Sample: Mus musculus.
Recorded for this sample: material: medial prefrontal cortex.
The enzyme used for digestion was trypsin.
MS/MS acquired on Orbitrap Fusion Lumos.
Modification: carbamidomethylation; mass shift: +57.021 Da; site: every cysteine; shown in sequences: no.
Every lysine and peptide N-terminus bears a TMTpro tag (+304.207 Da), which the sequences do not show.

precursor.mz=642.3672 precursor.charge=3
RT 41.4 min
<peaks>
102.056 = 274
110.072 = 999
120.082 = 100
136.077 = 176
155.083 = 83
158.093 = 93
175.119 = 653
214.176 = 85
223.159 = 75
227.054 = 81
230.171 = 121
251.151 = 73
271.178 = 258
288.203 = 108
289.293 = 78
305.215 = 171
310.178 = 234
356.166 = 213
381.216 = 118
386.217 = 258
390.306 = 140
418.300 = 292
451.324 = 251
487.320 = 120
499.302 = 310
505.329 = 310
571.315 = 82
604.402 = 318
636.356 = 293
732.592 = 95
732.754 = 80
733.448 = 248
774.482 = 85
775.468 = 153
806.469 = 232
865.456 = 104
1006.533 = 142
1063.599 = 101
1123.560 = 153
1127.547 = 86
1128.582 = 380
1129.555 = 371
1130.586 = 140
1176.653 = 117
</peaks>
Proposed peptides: {"LSVEESGLGLHLGPGR": "99%"}
Molecular formula: C78[13C]7H142N22[15N]2O26; Error: +4.9 ppm; From protein: Ankyrin repeat domain-containing protein SOWAHA (Sowaha, Q8BLS7); Position in protein: 257-272; Species: Mus musculus; Observed mass: 1924.080 Da; Order not fixed by the main ion series: S6-G7, G13-G15
Interpreted peaks: y1 (175.119), y4 (386.217), y5 (499.302), y6 (636.356), y8 (806.469), y11 (1063.599), b1 (418.300), b2 (505.329), b3 (604.402), b4 (733.448), b7 (1006.533), b9 (1176.653), y1-NH3 (158.093), b2-H2O (487.320), a1 (390.306), int GP (155.083), int LH-CO (223.159), int LH (251.151), Imm-E (102.056), Imm-H (110.072), whole tag (305.215)